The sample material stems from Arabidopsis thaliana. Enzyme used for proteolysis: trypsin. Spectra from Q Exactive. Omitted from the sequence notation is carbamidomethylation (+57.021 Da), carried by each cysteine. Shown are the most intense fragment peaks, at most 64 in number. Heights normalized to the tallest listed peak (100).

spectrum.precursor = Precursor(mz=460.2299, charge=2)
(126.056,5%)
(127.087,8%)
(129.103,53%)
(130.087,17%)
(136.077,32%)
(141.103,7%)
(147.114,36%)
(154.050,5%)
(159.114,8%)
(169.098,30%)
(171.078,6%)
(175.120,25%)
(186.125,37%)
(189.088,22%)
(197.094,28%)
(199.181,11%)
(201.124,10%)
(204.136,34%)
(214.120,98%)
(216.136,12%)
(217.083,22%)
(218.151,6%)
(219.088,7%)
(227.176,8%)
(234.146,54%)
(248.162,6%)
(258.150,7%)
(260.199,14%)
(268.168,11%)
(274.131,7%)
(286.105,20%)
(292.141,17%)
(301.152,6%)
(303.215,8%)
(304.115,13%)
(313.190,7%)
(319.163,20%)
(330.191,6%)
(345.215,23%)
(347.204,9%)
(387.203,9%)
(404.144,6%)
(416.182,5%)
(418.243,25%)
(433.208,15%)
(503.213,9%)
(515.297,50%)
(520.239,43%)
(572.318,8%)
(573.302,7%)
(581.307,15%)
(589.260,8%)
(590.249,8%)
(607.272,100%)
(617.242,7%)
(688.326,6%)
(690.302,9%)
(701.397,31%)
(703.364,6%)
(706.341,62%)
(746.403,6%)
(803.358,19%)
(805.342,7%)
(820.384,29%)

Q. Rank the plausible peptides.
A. VNVSSNDGK (prob. 99%)

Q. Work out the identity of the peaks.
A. {"607.272": "y6", "214.120": "b2", "706.341": "y7", "129.103": "y1-H2O", "520.239": "y5", "186.125": "a2", "147.114": "y1", "204.136": "y2", "820.384": "y8", "197.094": "b2-NH3", "319.163": "y3", "803.358": "y8-NH3", "130.087": "y1-NH3", "433.208": "y4", "503.213": "y5-NH3", "589.260": "y6-H2O", "590.249": "y6-NH3", "313.190": "b3", "301.152": "y3-H2O", "404.144": "int(SSND)", "688.326": "y7-H2O", "416.182": "y4-NH3"}

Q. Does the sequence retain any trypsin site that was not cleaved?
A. Zero missed sites.

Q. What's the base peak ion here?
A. The ion observed at m/z 607.272 is y6. It represents the last 6 residues (SSNDGK), charge 1+.

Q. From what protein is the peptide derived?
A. Nuclear pore complex protein NUP50A (NUP50A, Q9C829), residues 332 to 340; it is shared, with other genes numbering 2.